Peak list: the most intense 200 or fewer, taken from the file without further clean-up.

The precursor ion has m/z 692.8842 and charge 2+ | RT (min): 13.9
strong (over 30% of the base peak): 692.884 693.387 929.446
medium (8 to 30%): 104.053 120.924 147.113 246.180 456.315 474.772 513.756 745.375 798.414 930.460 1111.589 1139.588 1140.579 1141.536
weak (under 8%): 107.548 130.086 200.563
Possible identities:
* EVVRNEAMPIVK (0.90)
PTMs: none; Molecular formula: C60H105N17O18S; Calculated mass: 1383.7544 Da; Mass error: -0.4 ppm; Matched intensity: 81%; Backbone bonds with an ion: 5 of 11; Source protein: LD-carboxypeptidase (CPZ25_012765, A0A4P9C9D2); Residues: 252-263; Taxon: Eubacterium maltosivorans; Observed mass: 1383.754 Da
Peaks accounted for: 147.113 [y1]; 246.180 [y2]; 456.315 [y4]; 798.414 [b7]; 929.446 [b8]; 513.756 [b9²⁺]; 1139.588 [b10]; 130.086 [y1-NH3]; 1111.589 [a10]; 692.884 [p²⁺]; 104.053 [immonium M]; 693.387 [p²⁺ M+1]

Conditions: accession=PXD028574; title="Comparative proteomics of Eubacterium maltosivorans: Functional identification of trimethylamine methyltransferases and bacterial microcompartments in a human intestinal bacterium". The sample was taken from Eubacterium maltosivorans. Proteins were digested with trypsin. Spectra were recorded on Orbitrap Exploris 480 using HCD fragmentation.